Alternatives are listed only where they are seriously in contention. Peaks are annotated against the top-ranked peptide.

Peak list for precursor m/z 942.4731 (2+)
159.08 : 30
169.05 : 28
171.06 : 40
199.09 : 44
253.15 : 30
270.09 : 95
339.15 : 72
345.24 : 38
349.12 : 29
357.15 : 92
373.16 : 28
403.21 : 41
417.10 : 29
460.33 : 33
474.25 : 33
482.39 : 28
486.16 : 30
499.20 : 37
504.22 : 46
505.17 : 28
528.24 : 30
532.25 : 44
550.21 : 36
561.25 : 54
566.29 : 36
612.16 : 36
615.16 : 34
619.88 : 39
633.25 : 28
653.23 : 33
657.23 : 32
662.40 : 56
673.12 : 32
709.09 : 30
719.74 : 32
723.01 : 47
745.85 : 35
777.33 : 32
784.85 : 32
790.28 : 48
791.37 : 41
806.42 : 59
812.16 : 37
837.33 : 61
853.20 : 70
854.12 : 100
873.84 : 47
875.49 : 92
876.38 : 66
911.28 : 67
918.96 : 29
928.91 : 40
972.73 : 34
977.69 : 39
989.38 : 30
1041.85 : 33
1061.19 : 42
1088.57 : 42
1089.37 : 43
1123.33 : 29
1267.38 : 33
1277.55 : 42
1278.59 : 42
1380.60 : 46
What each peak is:
345.24  y3
474.25  y4
561.25  y5
662.40  y6
875.49  y8
1088.57  y10
1380.60  y12
199.09  b2
270.09  b3
357.15  b4
504.22  b5
633.25  b6
1123.33  b10
339.15  b4-H2O
171.06  a2
876.38  y8 isotope
Candidate: TPASFEYNVNVTSEVVK (confidence 0.99)
Modified residues: none | Chemical formula: C84H130N20O29 | Theoretical neutral mass: 1882.9313 Da | Intensity explained: 32% | Backbone bonds with an ion: 12 of 16 | Protein match: Fructose-1,6-bisphosphate aldolase (Tery_4099, Q10XB7) | Residues: 114-130 | Organism: Trichodesmium erythraeum | Order not fixed by the main ion series: T1-P2, N8-V9, V15-K17

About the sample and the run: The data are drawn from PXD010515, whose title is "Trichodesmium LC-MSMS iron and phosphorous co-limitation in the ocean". Taxonomy: Trichodesmium erythraeum IMS101. Recorded for this sample: strain: IMS101. Protein cleavage by trypsin. Instrument = Orbitrap Fusion. Low-resolution MS/MS; allow 0.5 m/z on fragment masses.